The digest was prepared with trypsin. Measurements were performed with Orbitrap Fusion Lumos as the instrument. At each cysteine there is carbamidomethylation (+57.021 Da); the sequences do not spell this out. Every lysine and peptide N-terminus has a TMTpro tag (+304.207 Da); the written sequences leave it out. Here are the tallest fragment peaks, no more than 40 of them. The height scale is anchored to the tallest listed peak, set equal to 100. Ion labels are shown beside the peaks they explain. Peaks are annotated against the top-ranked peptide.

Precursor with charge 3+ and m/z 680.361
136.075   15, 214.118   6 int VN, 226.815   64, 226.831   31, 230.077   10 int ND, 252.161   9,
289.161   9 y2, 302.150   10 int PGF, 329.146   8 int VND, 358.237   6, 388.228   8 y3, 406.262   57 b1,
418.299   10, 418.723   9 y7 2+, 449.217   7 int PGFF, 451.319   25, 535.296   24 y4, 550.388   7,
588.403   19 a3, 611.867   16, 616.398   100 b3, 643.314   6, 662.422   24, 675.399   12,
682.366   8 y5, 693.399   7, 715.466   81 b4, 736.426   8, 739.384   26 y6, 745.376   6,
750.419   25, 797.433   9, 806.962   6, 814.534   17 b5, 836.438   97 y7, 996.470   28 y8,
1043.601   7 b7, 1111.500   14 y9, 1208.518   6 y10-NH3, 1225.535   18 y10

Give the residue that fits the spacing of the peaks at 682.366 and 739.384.
Spacing 57.018 -> glycine (G), residue mass 57.021.

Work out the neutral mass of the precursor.
2038.061 Da, obtained as 3 × (m/z − 1.00728).

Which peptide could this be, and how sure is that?
1) TPIVVNDCPGFFVNR [99%]

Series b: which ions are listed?
b1, b3, b4, b5 and b7.

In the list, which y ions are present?
y2, y3, y4, y5, y6, y7, y8, y9 and y10.